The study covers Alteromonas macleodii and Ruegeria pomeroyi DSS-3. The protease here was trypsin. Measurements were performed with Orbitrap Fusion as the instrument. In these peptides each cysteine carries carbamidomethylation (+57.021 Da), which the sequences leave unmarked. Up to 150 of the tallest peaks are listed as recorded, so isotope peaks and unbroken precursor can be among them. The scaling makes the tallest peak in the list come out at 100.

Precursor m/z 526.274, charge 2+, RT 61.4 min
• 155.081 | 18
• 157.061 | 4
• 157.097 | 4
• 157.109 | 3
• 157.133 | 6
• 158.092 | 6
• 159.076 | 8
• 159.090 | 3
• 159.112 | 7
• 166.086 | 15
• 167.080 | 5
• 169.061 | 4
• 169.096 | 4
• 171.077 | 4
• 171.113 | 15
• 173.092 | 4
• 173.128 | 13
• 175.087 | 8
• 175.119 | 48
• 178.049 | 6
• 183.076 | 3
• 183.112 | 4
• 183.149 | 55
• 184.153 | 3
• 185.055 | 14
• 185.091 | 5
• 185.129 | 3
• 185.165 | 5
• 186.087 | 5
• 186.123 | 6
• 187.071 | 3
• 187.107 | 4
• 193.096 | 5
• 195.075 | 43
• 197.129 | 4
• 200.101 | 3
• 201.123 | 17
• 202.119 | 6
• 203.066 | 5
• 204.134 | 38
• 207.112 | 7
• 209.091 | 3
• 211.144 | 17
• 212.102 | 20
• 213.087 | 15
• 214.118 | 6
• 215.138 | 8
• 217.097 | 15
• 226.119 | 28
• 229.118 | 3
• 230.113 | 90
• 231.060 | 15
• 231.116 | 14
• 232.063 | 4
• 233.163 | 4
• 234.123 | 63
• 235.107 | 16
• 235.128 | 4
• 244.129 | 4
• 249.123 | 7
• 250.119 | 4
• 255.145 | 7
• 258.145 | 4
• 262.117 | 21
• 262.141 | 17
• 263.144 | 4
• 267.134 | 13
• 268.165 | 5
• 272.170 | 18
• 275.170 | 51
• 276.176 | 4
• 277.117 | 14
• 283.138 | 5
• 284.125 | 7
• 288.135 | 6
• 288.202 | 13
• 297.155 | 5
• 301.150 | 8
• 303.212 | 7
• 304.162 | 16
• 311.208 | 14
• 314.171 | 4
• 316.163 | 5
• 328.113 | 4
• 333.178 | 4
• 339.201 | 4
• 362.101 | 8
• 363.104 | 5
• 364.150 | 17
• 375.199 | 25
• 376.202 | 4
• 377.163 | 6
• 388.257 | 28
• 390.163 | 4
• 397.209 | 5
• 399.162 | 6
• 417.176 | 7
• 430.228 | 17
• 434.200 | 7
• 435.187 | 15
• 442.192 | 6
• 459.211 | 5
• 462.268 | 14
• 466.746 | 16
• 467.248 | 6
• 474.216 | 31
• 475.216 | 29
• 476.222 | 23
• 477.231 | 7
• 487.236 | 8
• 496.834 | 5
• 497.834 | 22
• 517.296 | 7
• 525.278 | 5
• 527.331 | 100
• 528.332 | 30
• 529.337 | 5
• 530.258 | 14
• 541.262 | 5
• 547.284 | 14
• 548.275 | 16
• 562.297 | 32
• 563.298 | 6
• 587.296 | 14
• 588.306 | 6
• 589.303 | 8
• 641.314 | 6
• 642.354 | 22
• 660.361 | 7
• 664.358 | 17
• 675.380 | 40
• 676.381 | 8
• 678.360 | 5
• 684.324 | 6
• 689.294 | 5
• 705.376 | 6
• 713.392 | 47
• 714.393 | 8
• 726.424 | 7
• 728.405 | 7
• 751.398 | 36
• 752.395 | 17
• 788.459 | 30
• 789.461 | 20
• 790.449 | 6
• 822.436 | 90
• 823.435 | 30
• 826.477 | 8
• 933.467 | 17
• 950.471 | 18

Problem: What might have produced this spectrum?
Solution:
  TQASFELAGK: near certain

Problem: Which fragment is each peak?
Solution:
y2-H2O: 186.123
y2-NH3: 187.107
a2: 202.119
y2: 204.134
b2-H2O: 212.102
b2-NH3: 213.087
b2: 230.113
b2 isotope: 231.116
y3-NH3: 258.145
y3: 275.170
y3 isotope: 276.176
b3-H2O: 283.138
b3-NH3: 284.125
b3: 301.150
ELA internal: 314.171
SFE internal: 364.150
y4: 388.257
QASF internal: 434.200
ASFE internal: 435.187
y9-H2O 2+: 466.746
y9-H2O 2+ isotope: 467.248
SFEL internal: 477.231
y5: 517.296
y6: 664.358
y7: 751.398
y7 isotope: 752.395
y8: 822.436
y8 isotope: 823.435
y9-NH3: 933.467

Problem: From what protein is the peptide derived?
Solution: Aspartate carbamoyltransferase catalytic subunit (pyrB, Q5LX75, Ruegeria pomeroyi), residues 59 to 68.

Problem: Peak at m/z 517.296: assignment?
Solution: The peak at m/z 517.296 comes from y5, that is, the last 5 residues (ELAGK), charge 1+.

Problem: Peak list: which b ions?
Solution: b2 and b3.